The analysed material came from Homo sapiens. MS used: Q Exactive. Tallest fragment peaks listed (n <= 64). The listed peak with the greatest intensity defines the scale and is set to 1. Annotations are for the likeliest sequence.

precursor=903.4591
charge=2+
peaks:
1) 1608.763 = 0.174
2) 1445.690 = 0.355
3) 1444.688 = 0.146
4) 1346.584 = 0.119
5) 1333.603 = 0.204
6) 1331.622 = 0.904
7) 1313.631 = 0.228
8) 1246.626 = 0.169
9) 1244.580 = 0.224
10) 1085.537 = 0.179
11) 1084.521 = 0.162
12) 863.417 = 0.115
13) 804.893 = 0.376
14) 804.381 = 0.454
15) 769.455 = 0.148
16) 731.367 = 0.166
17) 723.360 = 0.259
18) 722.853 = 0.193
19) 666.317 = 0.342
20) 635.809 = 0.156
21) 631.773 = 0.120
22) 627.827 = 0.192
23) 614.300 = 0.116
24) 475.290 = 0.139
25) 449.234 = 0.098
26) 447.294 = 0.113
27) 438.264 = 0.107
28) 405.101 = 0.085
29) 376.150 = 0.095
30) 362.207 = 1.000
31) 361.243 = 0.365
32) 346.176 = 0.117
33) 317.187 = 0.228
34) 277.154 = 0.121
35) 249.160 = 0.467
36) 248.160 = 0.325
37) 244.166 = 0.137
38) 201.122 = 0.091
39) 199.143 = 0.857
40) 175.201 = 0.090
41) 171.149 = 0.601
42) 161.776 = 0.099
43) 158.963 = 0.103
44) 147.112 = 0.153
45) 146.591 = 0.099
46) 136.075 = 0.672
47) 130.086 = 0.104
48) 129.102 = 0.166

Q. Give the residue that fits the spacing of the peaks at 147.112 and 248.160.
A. The gap amounts to 101.048; the matching residue is threonine (T) at residue mass 101.048.

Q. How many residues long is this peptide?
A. Residue count: 16.

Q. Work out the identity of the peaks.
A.
129.102	y1-H2O
130.086	y1-NH3
136.075	Y immonium
147.112	y1
171.149	a2
199.143	b2
201.122	int IS
248.160	y2
249.160	int YI-CO
277.154	int YI
361.243	y3
362.207	b3
447.294	a4
475.290	b4
666.317	y12 2+
722.853	y13 2+
723.360	y13 2+ 13C
769.455	y7
804.381	y14 2+
804.893	y14 2+ 13C
1244.580	y11
1313.631	y12-H2O
1331.622	y12
1346.584	b12
1444.688	y13
1445.690	b13

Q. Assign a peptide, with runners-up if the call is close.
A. VVYISC[Carbamidomethyl]GEEHTAVLTK (99%)

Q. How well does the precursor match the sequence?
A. Calculated m/z 903.4587 implies an error of +0.4 ppm.

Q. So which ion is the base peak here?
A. m/z 362.207 is b3: the first 3 residues (VVY), charge 1+.

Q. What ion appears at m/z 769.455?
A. m/z 769.455 is labelled y7, which refers to the last 7 residues (HTAVLTK), charge 1+.

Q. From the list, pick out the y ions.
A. y1, y2, y3, y7, y11, y12, y13 and y14.